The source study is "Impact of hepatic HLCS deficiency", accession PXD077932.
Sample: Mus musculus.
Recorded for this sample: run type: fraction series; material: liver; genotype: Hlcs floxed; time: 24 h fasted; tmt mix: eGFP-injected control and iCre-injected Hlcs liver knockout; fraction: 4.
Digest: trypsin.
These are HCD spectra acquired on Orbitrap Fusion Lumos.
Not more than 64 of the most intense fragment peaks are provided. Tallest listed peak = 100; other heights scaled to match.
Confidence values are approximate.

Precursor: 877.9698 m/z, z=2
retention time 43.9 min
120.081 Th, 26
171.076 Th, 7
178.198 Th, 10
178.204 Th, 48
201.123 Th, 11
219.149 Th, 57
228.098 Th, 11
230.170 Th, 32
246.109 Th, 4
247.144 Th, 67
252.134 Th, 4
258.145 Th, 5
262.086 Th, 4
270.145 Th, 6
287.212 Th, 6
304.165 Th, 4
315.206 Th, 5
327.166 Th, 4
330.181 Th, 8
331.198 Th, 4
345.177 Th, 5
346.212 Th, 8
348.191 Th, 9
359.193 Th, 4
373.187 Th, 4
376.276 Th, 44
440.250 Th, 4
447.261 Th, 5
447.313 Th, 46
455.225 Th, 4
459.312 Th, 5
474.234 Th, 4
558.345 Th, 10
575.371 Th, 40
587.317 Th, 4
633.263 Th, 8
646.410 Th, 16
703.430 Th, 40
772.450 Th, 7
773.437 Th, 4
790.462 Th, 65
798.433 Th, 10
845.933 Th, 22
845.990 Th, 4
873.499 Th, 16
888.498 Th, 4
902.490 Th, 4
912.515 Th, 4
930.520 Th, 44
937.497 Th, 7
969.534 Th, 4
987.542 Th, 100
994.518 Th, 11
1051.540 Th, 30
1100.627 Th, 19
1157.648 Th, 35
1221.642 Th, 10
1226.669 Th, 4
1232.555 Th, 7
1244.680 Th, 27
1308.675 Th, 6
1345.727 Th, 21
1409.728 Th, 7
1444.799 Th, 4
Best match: VFVTSGLGGM[Oxidation]SGAQAK[TMT6plex]
Confidence: 99%
Mods: oxidation on M10 and a TMT 6/10/11-plex tag on K16; Theoretical neutral mass: 1753.9236 Da; Matched intensity: 81%; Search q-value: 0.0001; Organism: Mus musculus
What each peak is: {"Imm-F": 120.081, "int(VT)": 201.123, "a2": 219.149, "int(TSG-H2O)": 228.098, "whole tag": 230.170, "int(TSG)": 246.109, "b2": 247.144, "int(SGL)": 258.145, "int(GGM[Oxidation])": 262.086, "int(FVT-H2O)": 330.181, "int(VTSG)": 345.177, "b3": 346.212, "int(FVT)": 348.191, "int(TSGL)": 359.193, "y1": 376.276, "b4": 447.261, "y2": 447.313, "y3-NH3": 558.345, "y3": 575.371, "y4": 646.410, "y5": 703.430, "y6-H2O": 772.450, "y6-NH3": 773.437, "y6": 790.462, "y7-CH4SO": 873.499, "y8-CH4SO": 930.520, "y7": 937.497, "y9-CH4SO": 987.542, "y8": 994.518, "y9": 1051.540, "y10-CH4SO": 1100.627, "y11-CH4SO": 1157.648, "y11": 1221.642, "y12-CH4SO": 1244.680, "y12": 1308.675, "y13-CH4SO": 1345.727, "y13": 1409.728, "y14-CH4SO": 1444.799}